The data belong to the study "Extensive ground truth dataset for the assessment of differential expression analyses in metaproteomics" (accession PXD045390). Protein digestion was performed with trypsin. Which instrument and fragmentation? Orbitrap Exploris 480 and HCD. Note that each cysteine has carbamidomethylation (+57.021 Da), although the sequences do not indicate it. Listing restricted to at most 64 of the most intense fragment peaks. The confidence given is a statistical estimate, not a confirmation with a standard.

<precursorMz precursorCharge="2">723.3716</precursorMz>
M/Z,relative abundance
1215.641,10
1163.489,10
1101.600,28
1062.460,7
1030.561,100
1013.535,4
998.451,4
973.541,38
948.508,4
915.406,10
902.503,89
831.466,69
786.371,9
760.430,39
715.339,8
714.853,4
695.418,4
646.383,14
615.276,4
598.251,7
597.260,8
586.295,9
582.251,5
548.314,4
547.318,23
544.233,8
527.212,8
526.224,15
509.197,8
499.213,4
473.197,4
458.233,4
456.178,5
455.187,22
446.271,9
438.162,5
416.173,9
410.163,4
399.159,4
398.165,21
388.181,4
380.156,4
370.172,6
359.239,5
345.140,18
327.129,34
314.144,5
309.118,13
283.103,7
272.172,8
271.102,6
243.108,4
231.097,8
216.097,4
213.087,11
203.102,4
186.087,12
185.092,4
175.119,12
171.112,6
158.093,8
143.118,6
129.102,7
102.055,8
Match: ETNAGAAANVTSALR, probability 99%
Modifications: none | Elemental formula: C58H100N20O23 | Theoretical neutral mass: 1444.7270 Da | Bonds covered: 12 of 14
Ions assigned:
1030.561: y11
902.503: y9
831.466: y8
760.430: y7
973.541: y10
327.129: b3-H2O
1101.600: y12
547.318: y5
455.187: b5-H2O
398.165: b4-H2O
345.140: b3
526.224: b6-H2O
646.383: y6
175.119: y1
186.087: int(NA)
213.087: b2-H2O
1215.641: y13
416.173: b4
446.271: y4
527.212: b6-NH3
544.233: b6
597.260: b7-H2O
231.097: b2
102.055: a1
158.093: y1-NH3
598.251: b7-NH3
314.144: int(NAGA)
359.239: y3
243.108: int(NAG)
216.097: int(TN)
615.276: b7
473.197: b5
203.102: a2
714.853: precursor-NH3++
1013.535: y11-NH3
388.181: a4